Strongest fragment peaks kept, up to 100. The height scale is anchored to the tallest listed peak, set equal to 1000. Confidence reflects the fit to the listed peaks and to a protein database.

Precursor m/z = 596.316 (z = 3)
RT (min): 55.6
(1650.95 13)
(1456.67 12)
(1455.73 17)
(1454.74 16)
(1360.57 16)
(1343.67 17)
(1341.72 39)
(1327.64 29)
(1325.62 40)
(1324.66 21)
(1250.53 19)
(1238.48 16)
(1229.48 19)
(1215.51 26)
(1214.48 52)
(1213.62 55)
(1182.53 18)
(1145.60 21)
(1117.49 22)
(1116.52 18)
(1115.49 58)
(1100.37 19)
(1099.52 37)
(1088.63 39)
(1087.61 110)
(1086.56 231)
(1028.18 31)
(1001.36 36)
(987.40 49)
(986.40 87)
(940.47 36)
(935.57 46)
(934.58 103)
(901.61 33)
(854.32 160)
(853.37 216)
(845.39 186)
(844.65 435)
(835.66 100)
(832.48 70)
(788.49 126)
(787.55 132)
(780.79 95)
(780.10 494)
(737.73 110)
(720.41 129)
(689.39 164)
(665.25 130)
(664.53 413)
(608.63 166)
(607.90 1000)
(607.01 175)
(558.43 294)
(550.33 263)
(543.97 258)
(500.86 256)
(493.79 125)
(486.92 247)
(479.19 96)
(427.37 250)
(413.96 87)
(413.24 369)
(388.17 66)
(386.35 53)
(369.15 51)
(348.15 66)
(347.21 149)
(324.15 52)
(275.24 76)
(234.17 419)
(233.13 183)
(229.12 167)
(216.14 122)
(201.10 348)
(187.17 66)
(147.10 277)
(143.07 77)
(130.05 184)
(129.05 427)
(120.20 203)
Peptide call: NSATYYSKGKDLLAQK
Est. probability: 0.50
Measured neutral mass: 1785.926 Da
Assigned peaks: y1-H2O 129.05; y1 147.10; y2 275.24; b9++ 486.92; y9++ 500.86; y15+++ 558.43; b11++ 607.90; b12++ 664.53; b7 787.55

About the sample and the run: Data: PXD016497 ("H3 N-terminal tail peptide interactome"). The material is from Xenopus laevis. Experimental condition: material: egg extract; extract: biotinylated H3.3 N-terminal tail peptide pull-down, streptavidin beads. The peptides come from proteins digested with trypsin. The instrument was Orbitrap Fusion, and the fragmentation method was HCD. The fragment scans are low resolution (about ±0.5 m/z).